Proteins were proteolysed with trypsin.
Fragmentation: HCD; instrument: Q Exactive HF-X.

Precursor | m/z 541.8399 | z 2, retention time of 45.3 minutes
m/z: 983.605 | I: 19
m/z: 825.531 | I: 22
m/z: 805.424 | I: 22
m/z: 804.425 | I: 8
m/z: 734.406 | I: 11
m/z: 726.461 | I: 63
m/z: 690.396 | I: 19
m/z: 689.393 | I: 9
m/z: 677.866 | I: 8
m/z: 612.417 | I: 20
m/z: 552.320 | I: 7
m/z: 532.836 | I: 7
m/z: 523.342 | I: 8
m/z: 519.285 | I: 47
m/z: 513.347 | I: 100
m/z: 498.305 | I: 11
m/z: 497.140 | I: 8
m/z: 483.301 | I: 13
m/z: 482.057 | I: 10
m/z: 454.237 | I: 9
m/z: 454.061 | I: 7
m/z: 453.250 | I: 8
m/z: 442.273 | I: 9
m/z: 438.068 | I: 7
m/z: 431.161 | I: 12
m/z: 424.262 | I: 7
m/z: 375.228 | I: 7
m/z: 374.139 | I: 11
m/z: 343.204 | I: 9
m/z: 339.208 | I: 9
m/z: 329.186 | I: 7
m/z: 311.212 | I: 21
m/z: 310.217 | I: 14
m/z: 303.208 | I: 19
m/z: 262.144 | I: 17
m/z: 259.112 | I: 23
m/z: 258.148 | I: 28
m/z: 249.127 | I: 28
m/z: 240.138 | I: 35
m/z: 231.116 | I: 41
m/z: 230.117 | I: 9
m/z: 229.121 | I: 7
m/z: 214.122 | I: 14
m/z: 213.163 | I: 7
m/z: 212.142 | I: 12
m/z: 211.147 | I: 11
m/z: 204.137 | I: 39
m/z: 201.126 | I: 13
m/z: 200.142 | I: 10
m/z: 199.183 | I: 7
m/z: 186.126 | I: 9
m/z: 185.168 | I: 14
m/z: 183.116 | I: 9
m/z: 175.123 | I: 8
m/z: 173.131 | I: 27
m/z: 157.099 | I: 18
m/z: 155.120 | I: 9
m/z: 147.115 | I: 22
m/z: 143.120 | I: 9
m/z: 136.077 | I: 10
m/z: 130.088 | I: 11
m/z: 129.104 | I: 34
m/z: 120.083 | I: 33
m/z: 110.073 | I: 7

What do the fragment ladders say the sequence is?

A neutral mass of 1081.665 Da follows from the precursor at m/z 541.8399 with charge 2+.

Reading the y ions from the C-terminus, with water plus a proton (19.018) as the start:
y1 147.115: +128.097 = K
y2 204.137: +57.022 = G
y3 303.208: +99.071 = V
y5 513.347: +210.139 = a gap (could be L/I + P, in either order)
y6 612.417: +99.070 = V
y7 726.461: +114.044 = N
y8 825.531: +99.070 = V
y10 983.605: +158.074 = a gap (could be A + S, or G + T, in either order)
Spacing between the final y ion and MH+: 99.07 = V

Starting from a proton (1.007), the b series reads from the N-terminus:
b? 157.099: +156.092 = a gap (could be R, or G + V, in either order)
b? 258.148: +101.049 = T

Between the cleavages of b 157.099 and y 983.605, by the precursor mass: 57.02 = G

Combined: VGTVNV[gap 210.139]VGK. These steps give only the mass of each gap.

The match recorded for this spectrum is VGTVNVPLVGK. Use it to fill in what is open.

The gap of 210.139 is PL, calculated 210.137.
Its calculated mass is 1081.650 Da, and the precursor gives 1081.665.

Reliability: very high
Marked peaks: a2 129.10 | y1-NH3 130.09 | y1 147.12 | b2 157.10 | int. TV-CO 173.13 | int. TV-H2O 183.12 | int. LV-CO 185.17 | y2-H2O 186.13 | int. TV 201.13 | y2 204.14 | int. PL 211.15 | int. LV 213.16 | int. VN 214.12 | b3-H2O 240.14 | b3 258.15 | y3 303.21 | int. VPL 310.22 | b4-H2O 339.21 | int. NVPL 424.26 | b5-H2O 453.25 | b5-NH3 454.24 | y10-H2O²⁺ 483.30 | y5 513.35 | precursor-H2O²⁺ 532.84 | b6-H2O 552.32 | y6 612.42 | y7 726.46 | y8 825.53 | y10 983.61
Probably mixed in: EFDGIGSLDK [z=2] - y2 262.14 | y3 375.23 | y5 519.29 | y7 689.39 | y8 804.43